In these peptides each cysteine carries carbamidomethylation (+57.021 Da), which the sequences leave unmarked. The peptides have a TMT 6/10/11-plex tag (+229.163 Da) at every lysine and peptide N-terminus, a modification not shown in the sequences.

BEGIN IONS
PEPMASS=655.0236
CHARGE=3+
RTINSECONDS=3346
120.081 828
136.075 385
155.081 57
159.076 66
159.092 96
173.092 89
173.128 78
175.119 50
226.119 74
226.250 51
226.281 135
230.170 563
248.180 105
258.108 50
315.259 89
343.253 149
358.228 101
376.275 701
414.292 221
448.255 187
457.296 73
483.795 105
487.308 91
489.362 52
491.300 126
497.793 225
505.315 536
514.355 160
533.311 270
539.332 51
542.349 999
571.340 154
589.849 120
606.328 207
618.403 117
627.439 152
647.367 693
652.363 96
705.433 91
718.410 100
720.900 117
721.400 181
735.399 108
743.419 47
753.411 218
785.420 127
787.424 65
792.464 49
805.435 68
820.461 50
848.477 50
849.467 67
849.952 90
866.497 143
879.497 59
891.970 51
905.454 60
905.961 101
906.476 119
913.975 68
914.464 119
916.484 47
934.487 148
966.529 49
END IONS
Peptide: QFFTLYNTLDDK
Certainty: very strong, 99%
Modifications: only the fixed ones | Chemical formula: C86[13C]8H141N17[15N]2O26 | Calculated mass: 1962.0504 Da | Bonds covered: 8 of 11 | Neutral mass: 1962.049 Da | Residues the ladder does not order: Y6-N7, T8-L9
Peak labels: [(120.081, "imm F"), (136.075, "imm Y"), (230.170, "tag ion"), (358.228, "b1+"), (376.275, "y1+"), (491.300, "y2+"), (606.328, "y3+"), (652.363, "b3+"), (735.399, "b4-H2O+"), (753.411, "b4+"), (820.461, "y5+"), (849.467, "b5-NH3+"), (866.497, "b5+"), (916.484, "y6-H2O+")]

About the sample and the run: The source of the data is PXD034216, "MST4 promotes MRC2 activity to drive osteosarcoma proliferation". The sample under study is from Homo sapiens. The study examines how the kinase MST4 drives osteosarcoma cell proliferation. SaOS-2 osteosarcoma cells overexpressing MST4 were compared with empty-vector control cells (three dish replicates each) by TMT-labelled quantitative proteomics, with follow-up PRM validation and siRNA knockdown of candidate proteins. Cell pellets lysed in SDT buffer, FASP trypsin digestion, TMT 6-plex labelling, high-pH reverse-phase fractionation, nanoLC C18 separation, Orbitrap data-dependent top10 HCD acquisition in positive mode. The sample: strain: SaOS-2; material: osteosarcoma cells; tmt mix: MST4 overexpression and empty vector control, three replicates each. enzyme=trypsin. Peptides were fragmented with HCD and the spectra were recorded on Orbitrap Fusion.